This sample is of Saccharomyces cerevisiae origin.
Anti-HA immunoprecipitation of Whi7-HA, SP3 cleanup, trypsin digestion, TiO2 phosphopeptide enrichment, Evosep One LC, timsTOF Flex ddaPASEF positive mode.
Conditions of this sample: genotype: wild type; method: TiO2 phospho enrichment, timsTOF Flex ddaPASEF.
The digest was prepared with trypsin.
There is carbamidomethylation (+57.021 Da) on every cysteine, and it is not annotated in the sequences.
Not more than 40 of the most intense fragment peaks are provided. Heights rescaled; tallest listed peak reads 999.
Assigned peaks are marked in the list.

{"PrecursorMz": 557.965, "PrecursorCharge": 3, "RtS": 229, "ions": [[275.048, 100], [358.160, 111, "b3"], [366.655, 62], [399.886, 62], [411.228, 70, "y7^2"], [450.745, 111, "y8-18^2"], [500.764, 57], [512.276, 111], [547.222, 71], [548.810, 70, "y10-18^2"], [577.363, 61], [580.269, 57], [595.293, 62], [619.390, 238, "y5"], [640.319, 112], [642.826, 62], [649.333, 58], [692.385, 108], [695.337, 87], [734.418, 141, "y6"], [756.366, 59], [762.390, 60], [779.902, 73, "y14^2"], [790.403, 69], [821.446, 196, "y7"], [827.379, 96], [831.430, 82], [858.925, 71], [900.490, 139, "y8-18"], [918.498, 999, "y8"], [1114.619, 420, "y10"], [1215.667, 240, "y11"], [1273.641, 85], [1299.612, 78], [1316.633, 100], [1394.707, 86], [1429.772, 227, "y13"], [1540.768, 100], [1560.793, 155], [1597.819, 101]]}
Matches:
* IEDVTPVPSDSTRKK [0.99]
Chemical formula: C71H122N20O26; Calculated mass: 1670.8839 Da; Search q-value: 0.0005; Observed mass: 1670.873 Da